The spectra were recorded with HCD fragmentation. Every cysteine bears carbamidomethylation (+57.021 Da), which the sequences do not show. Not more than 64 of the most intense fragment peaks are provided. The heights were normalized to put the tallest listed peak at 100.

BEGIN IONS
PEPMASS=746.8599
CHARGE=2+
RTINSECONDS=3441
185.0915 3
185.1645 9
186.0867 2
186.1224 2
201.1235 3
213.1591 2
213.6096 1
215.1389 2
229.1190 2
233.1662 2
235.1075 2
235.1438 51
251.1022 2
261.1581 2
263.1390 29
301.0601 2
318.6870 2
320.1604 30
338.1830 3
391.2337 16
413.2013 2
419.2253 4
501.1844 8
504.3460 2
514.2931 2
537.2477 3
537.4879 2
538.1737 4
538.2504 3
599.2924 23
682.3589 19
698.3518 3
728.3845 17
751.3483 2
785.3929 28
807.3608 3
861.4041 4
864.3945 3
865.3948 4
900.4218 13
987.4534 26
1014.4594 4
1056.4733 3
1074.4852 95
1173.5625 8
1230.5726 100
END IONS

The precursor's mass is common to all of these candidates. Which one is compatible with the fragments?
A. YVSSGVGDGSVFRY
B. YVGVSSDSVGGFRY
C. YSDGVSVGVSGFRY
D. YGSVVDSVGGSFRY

Answer: B (YVGVSSDSVGGFRY).

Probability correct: 99%
Identified fragments: {"235.1438": "a2", "263.1390": "b2", "320.1604": "b3", "338.1830": "y2", "391.2337": "a4", "419.2253": "b4", "599.2924": "y5", "785.3929": "y7", "900.4218": "y8", "987.4534": "y9", "1056.4733": "y10-H2O", "1074.4852": "y10", "1173.5625": "y11", "1230.5726": "y12"}